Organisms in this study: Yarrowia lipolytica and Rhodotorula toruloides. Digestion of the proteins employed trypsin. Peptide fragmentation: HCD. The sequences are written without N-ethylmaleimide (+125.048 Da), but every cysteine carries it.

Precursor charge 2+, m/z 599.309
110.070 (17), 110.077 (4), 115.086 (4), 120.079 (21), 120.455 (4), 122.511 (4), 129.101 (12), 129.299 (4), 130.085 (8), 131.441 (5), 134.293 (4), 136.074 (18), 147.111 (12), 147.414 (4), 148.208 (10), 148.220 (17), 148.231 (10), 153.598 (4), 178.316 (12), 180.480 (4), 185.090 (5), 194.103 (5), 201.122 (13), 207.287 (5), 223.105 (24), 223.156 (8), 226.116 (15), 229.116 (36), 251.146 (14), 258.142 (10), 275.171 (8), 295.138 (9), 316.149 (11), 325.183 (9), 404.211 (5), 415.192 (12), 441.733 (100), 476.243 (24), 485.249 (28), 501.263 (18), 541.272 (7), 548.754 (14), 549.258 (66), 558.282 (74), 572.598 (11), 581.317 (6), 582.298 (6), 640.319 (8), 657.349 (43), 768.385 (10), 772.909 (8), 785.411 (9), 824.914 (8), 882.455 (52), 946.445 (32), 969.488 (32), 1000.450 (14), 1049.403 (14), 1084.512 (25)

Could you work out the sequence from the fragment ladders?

The precursor at m/z 599.309 with charge 2+ has a neutral mass of 1196.603 Da.

y ions read from the C-terminal end; the starting point is water plus a proton (19.018):
y1 147.111: +128.093 = K
y2 275.171: +128.060 = Q
y3 404.211: +129.040 = E
y4 501.263: +97.052 = P
y5 558.282: +57.019 = G
y6 657.349: +99.067 = V
y7 785.411: +128.062 = Q
y8 882.455: +97.044 = P
y9 969.488: +87.033 = S
y10 1084.512: +115.024 = D
The gap from the last y ion to the whole peptide (MH+) is 113.10, which corresponds to L/I

The b-ion series, read from the N-terminus, with a start of 1.007 (one proton):
b2 229.116: +228.109 = possibly D + L/I, or E + V, or M + P (order not shown)
b3 316.149: +87.033 = S
b 640.319: +324.170 = residues left unassigned

With a calculated mass of 1196.604 Da, LDSPQVGPEQK is the matched peptide. The ladders do not distinguish L from I.

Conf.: 99%
Peak annotations:
ion	m/z
y1-H2O	129.101
y1-NH3	130.085
y1	147.111
SP internal	185.090
a2	201.122
PQ internal	226.116
b2	229.116
y2-NH3	258.142
y2	275.171
b3	316.149
PQV internal	325.183
y3	404.211
y8(2+)	441.733
y9-H2O(2+)	476.243
y9(2+)	485.249
y4	501.263
y5	558.282
b6	640.319
y6	657.349
y7-NH3	768.385
y7	785.411
y8	882.455
y9	969.488
y10	1084.512